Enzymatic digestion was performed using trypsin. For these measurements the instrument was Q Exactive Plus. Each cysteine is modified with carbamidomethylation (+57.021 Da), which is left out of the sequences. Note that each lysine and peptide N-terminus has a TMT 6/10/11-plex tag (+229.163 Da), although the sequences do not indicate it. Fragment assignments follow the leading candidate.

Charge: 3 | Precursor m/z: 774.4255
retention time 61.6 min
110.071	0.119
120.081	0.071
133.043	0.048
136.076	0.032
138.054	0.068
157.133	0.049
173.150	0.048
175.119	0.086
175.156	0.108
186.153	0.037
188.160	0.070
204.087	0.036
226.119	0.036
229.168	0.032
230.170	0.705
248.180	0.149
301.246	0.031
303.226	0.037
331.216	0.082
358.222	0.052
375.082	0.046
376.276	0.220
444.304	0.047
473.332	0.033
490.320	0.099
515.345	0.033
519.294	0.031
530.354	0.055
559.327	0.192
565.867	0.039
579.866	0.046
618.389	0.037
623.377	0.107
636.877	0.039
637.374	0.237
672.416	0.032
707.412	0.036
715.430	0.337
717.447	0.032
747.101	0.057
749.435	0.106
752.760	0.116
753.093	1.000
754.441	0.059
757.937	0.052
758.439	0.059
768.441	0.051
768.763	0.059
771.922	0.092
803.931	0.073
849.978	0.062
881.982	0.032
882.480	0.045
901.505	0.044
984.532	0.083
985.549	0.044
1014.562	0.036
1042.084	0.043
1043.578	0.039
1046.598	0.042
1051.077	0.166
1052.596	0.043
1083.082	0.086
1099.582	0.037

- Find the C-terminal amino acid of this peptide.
  It is lysine (K).

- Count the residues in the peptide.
  Residue count: 14.

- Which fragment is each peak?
  tag ion (230.170), a1 (303.226), b1 (331.216), y4^2+ (358.222), y1 (376.276), b2 (444.304), y2 (490.320), b5^2+ (515.345), b3 (559.327), b6^2+ (579.866), y3 (618.389), b7^2+ (637.374), b4 (672.416), y4 (715.430), prec-CH4SO^3+ (753.093), prec-NH3^3+ (768.763), b10^2+ (803.931), y11-CH4SO^2+ (849.978), y11^2+ (881.982), y11^2+ iso1 (882.480), y6 (901.505), y7-CH4SO (984.532)

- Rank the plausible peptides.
  1. TLDLKEDM[Oxidation]GEPQNK: near certain, 99%

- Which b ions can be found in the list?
  b1, b2, b3, b4, b5, b6, b7 and b10.

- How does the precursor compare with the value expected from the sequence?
  The calculated value is m/z 774.4257, and the resulting error is -0.3 ppm.